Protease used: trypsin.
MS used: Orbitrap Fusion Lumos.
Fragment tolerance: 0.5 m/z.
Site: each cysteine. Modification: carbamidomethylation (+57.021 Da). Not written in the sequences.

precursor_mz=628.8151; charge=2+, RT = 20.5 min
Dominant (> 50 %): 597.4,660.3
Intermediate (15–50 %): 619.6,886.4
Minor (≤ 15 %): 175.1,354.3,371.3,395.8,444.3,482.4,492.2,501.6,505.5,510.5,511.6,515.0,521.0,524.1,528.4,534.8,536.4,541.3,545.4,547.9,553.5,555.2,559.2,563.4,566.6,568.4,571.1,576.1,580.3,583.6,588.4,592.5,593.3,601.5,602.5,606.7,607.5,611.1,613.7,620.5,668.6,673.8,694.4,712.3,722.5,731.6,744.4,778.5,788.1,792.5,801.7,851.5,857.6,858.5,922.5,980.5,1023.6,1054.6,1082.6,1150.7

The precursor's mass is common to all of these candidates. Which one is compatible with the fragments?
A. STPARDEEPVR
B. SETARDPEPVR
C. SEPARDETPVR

Candidate B: SETARDPEPVR. Series b and y, matched ions: 8 for A, 11 for B and 8 for C.

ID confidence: 99%
Annotation: 175.1 y1, 371.3 y3, 597.4 y5, 712.3 y6, 521.0 y9 2+, 545.4 b5, 660.3 b6, 886.4 b8, 1082.6 b10, 354.3 y3-NH3, 482.4 y4-H2O, 580.3 y5-NH3, 694.4 y6-H2O, 851.5 y7-NH3, 922.5 y8-NH3, 1023.6 y9-NH3, 1054.6 a10, 619.6 precursor-H2O 2+